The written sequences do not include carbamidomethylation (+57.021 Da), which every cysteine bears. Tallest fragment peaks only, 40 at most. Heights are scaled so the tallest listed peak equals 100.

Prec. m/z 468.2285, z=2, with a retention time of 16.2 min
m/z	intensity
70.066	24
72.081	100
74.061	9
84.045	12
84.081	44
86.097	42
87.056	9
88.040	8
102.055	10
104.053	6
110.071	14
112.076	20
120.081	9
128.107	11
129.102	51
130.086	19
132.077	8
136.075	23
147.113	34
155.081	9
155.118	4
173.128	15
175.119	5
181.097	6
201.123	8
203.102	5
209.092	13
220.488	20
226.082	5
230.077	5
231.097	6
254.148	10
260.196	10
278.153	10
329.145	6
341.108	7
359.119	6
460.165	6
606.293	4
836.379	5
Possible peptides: {"VTENDVMK": 0.99}
Mods: none
Calculated monoisotopic mass: 934.4430 Da
Precursor mass error: -0.6 ppm
Backbone bonds with an ion: 5 of 7
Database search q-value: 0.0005
Source protein: carbamoyl-phosphate synthase (ammonia) (PF3D7_1308200, Q8IEN3)
Protein's organism: Plasmodium falciparum
Observed mass: 934.442 Da
Fragment ions: 72.081 is V immonium, 74.061 is T immonium, 84.045 is E-H2O immonium, 84.081 is K-NH3 immonium, 87.056 is N immonium, 88.040 is D immonium, 102.055 is E immonium, 104.053 is M immonium, 129.102 is y(1)-H2O, 130.086 is y(1)-NH3, 147.113 is y(1), 173.128 is a(2), 201.123 is b(2), 278.153 is y(2), 329.145 is int NDV, 341.108 is int END-H2O, 359.119 is int END, 460.165 is int TEND, 606.293 is y(5), 836.379 is y(7)

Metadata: The specimen is from Plasmodium falciparum 3D7. Recorded for this sample: genotype: episomal PfRbx1-myc expression; treatment: Myc-Trap immunoprecipitation; extract: anti-Myc immunoprecipitate eluate. Digested with trypsin. Spectra were recorded on Q Exactive HF using HCD fragmentation.